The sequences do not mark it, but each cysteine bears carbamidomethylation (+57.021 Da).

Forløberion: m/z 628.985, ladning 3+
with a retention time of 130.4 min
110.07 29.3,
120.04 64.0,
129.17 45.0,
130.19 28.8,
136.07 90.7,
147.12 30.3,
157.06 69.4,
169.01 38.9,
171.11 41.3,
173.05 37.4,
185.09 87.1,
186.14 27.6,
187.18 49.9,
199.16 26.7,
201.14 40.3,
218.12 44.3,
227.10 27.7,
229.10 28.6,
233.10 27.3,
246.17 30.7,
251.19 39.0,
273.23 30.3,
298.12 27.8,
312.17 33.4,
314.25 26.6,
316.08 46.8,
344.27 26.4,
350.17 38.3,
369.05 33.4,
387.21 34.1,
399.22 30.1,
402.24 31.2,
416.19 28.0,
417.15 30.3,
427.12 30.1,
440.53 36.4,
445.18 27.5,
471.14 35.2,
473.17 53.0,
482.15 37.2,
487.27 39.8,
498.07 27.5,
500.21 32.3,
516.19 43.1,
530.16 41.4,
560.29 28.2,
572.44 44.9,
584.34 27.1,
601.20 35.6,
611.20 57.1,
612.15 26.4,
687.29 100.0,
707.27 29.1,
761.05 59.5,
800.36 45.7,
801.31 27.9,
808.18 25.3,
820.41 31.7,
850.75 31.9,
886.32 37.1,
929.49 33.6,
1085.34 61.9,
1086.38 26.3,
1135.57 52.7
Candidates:
- LGVSTHDDMEIDVALAAK [almost certain]
Modified residues: none
Matched intensity: 29%
Observed mass: 1883.933 Da
Order not shown by the fragments: S4-H6, D7-M9, D12-V13, L15-A16
Ion assignments: 110.07: immonium H; 147.12: y1; 171.11: b2; 218.12: y2; 298.12: b6^2+; 344.27: y7^2+; 402.24: y4; 473.17: y5; 572.44: y16^3+ or y6; 687.29: y7; 707.27: b13^2+; 800.36: y8; 801.31: y8 iso1; 808.18: y15^2+; 886.32: y17^2+; 929.49: y9; 1085.34: b10; 1086.38: b10 iso1

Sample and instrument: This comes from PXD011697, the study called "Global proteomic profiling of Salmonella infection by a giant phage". The sample under study is from Salmonella phage SPN3US. Sample details: material: cells; medium: M9CA medium with glucose. The peptides result from digestion with trypsin. Which instrument? Orbitrap Fusion Lumos. Expect fragment mass errors of up to 0.5 m/z.